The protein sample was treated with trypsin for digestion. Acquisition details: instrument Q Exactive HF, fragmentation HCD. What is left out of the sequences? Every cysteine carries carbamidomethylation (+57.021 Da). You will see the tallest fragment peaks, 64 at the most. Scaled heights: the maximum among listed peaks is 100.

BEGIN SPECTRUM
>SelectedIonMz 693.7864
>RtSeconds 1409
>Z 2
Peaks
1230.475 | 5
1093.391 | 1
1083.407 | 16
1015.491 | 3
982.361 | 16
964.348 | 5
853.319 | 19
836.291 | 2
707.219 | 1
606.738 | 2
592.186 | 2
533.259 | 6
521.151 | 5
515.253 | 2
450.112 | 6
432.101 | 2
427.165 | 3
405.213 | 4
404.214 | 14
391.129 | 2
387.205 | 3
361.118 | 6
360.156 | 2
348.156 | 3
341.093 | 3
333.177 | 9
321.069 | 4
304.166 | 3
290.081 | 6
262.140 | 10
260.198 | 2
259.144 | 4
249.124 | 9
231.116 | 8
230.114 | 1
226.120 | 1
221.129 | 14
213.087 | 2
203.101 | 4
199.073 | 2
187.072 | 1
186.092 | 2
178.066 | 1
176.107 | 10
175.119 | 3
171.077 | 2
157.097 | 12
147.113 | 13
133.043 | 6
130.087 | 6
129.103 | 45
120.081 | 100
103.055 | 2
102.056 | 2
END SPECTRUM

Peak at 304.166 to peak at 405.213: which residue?
The step is 101.047; threonine (T) has residue mass 101.048 and matches it.

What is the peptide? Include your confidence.
- GVFTECCEAADK, probability 0.99

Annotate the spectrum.
120.081: immonium F, 129.103: a2, 853.319: y7, 1083.407: y9, 982.361: y8, 221.129: internal FT-CO, 404.214: y4, 147.113: y1, 157.097: b2, 262.140: y2, 249.124: internal FT, 333.177: y3, 361.118: internal CEA, 450.112: internal ECC, 133.043: immonium C(cam), 130.087: y1-NH3, 290.081: internal EC, 533.259: y5, 1230.475: y10, 964.348: y8-H2O, 521.151: internal CCEA, 321.069: internal CC, 405.213: b4, 304.166: b3, 387.205: b4-H2O, 427.165: y7(2+), 102.056: immonium E, 432.101: internal ECC-H2O, 391.129: internal TEC, 606.738: y10-H2O(2+), 187.072: internal AD

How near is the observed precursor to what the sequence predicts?
We calculate m/z 693.7869, so the error is -0.7 ppm.